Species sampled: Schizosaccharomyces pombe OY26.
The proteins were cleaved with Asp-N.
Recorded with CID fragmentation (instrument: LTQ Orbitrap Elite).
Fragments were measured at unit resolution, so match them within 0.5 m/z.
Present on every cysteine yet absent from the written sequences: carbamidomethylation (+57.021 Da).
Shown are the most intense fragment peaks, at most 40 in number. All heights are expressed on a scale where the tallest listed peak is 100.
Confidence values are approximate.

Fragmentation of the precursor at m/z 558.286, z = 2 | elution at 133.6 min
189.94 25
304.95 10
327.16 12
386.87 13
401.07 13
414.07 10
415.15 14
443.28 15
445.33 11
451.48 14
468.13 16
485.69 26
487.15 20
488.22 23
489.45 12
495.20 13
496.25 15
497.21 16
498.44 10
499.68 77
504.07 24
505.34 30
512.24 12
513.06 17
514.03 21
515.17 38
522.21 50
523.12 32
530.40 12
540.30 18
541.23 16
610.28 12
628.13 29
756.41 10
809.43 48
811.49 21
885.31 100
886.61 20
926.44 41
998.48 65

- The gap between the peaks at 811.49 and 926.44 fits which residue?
  The spacing of 114.95 matches aspartate (D), whose residue mass is 115.03.

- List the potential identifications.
  [Acetyl]-M[Oxidation]DPILQELV (prob. 99%)

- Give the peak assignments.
  488.22,y_4
811.49,y_7
926.44,y_8
189.94,b_1
304.95,b_2
515.17,b_4
628.13,b_5
756.41,b_6
885.31,b_7
998.48,b_8
497.21,b_4-H2O
610.28,b_5-H2O
487.15,a_4

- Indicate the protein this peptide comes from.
  Probable phosphoribomutase (SPCC1840.05c, O74478), residues 1 to 9.

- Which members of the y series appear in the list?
  y4, y7 and y8.